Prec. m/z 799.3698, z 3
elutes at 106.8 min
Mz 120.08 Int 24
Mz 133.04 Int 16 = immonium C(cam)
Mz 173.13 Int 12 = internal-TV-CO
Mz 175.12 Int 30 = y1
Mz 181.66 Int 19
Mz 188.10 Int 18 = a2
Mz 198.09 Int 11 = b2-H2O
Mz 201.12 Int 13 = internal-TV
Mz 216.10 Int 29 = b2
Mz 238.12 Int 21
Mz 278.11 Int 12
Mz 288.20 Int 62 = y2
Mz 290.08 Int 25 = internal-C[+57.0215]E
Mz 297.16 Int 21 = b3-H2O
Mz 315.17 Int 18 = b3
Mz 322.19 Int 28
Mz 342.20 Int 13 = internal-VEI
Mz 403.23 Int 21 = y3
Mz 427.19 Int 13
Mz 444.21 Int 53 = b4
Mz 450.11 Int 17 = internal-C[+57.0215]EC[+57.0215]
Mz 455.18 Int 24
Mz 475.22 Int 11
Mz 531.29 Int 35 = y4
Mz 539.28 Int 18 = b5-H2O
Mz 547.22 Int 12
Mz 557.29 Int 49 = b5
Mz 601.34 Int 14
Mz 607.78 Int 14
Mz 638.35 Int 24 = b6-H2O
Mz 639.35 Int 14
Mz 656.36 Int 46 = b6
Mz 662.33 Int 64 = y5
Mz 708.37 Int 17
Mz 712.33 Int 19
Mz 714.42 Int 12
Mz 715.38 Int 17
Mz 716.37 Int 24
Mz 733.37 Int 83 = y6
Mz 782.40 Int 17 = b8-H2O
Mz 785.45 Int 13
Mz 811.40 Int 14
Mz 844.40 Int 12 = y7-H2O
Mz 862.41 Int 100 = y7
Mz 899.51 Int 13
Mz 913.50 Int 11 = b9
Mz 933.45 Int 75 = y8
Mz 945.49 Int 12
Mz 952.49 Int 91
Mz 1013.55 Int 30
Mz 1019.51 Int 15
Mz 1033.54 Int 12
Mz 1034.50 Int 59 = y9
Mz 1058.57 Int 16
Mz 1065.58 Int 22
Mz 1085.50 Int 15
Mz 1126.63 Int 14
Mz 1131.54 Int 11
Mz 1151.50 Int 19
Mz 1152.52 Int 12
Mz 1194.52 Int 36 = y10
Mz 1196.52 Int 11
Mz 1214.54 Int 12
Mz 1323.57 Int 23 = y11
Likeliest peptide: NTVEIVSGIC[+57.0215]EC[+57.0215]TAEAMQDLR
Reliability: 0.99
Mods: carbamidomethylation on C10 and carbamidomethylation on C12 | Formula: C96H162N28O37S3 | Monoisotopic mass: 2395.0818 Da | Precursor error: +2.4 ppm | Intensity explained: 62% | Cleavages seen: 17 of 20 | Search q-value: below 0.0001 | Protein match: Putative glutamate--cysteine ligase 2 (Rv0433, P9WPK9) | Protein positions: 60-80 | Species: Mycobacterium tuberculosis | Precursor neutral mass: 2395.088 Da | Order not shown by the fragments: N1-T2, S7-I9

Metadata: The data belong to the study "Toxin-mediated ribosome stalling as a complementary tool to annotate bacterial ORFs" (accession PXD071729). Sample source (organism): Mycobacterium tuberculosis H37Rv. Proteins were subjected to digestion with trypsin. Acquired on Orbitrap Eclipse.